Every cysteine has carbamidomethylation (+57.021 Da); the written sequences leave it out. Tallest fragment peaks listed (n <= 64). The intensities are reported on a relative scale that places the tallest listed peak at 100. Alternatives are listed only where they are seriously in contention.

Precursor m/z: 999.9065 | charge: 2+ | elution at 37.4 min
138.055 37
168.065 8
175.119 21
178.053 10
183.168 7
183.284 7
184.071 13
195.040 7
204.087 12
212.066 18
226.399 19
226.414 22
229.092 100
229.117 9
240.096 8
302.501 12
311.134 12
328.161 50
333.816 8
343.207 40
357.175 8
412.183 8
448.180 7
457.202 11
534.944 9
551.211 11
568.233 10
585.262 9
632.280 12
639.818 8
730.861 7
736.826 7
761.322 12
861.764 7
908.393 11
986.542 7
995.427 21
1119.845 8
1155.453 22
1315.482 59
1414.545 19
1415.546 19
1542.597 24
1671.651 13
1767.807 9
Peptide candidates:
1. NNVEQVCCSFECQ(+0.98)PAR (almost certain)
Precursor mass error: -2.3 ppm
Cleavages seen: 12 of 15
Protein: Collagen alpha-1(VI) chain (COL6A1, P12109)
Measured neutral mass: 1997.798 Da
Order taken from the database: C12-Q13, P14-A15
Fragment annotation:
ion	m/z
y1	175.119
b2-NH3	212.066
b2	229.092
internal-VE	229.117
b3-NH3	311.134
b3	328.161
y3	343.207
internal-VEQ	357.175
b4	457.202
b5-NH3	568.233
b5	585.262
y5	632.280
y6	761.322
y7	908.393
y8	995.427
y9	1155.453
y10	1315.482
y11	1414.545
y11 isotope	1415.546
y12	1542.597
y13	1671.651

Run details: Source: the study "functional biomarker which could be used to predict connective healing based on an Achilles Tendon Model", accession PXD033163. The sample was taken from Homo sapiens. Tendon biopsies from patients with acute Achilles tendon rupture taken during surgical repair were profiled by label-free proteomics to find proteins prognostic of good versus poor 1-year patient-reported and functional outcome. The candidate eEF2 was then studied by gene silencing in fibroblasts. Cleaved with trypsin. Precursors were fragmented using HCD.